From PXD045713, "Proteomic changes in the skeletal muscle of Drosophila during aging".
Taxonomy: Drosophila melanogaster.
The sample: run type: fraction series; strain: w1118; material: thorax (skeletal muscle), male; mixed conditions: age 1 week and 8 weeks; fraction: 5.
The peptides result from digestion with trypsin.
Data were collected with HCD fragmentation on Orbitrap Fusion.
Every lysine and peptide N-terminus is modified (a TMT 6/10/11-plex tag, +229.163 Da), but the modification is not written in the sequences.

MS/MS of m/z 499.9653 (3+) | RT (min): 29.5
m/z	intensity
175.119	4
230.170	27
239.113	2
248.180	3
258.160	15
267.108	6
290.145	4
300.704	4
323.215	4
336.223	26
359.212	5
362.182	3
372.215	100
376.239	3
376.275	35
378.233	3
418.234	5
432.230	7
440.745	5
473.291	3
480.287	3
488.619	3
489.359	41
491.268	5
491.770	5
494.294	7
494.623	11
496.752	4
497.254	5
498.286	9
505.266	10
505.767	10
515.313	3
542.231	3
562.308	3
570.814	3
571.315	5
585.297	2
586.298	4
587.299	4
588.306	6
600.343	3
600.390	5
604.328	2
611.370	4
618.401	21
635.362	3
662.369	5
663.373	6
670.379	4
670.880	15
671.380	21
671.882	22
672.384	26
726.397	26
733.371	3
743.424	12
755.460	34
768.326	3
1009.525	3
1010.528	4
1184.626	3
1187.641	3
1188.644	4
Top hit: ERLDHEIK
Estimated probability: 99%
Calculated monoisotopic mass: 1496.8717 Da; Precursor error: +1.6 ppm; Matched intensity: 62%; Bond coverage: 6 of 7; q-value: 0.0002; Protein match: Mitochondrial import inner membrane translocase subunit Tim16 (blp, Q9VF08); Taxon: Drosophila melanogaster; Neutral mass: 1496.874 Da; Residues the ladder does not order: L3-D4
Annotation:
175.119	4	none
230.170	27	whole tag
239.113	2	HE-CO internal
248.180	3	none
258.160	15	b(2)++
267.108	6	HE internal
290.145	4	none
300.704	4	none
323.215	4	none
336.223	26	none
359.212	5	b(1)
362.182	3	none
372.215	100	b(4)++
376.239	3	none
376.275	35	y(1)
378.233	3	y(4)++
418.234	5	none
432.230	7	b(5)-NH3++
440.745	5	b(5)++
473.291	3	none
480.287	3	none
488.619	3	none
489.359	41	y(2)
491.268	5	none
491.770	5	none
494.294	7	none
494.623	11	none
496.752	4	b(6)-NH3++
497.254	5	b(6)-NH3++ M+1
498.286	9	b(2)-NH3
505.266	10	b(6)++
505.767	10	b(6)++ M+1
515.313	3	b(2)
542.231	3	none
562.308	3	none
570.814	3	none
571.315	5	none
585.297	2	none
586.298	4	none
587.299	4	none
588.306	6	none
600.343	3	none
600.390	5	y(3)-H2O
604.328	2	none
611.370	4	b(3)-NH3
618.401	21	y(3)
635.362	3	none
662.369	5	none
663.373	6	none
670.379	4	none
670.880	15	none
671.380	21	none
671.882	22	none
672.384	26	none
726.397	26	b(4)-NH3
733.371	3	none
743.424	12	b(4)
755.460	34	y(4)
768.326	3	none
1009.525	3	b(6)
1010.528	4	b(6) M+1
1184.626	3	none
1187.641	3	none
1188.644	4	none
Probably co-isolated: WTSEPEHDDR, 3+, precursor 500.90. Ions: 175.119 = y(1) | 290.145 = y(2) | 542.231 = y(4) | 604.328 = b(3) | 733.371 = b(4) | 768.326 = y(6)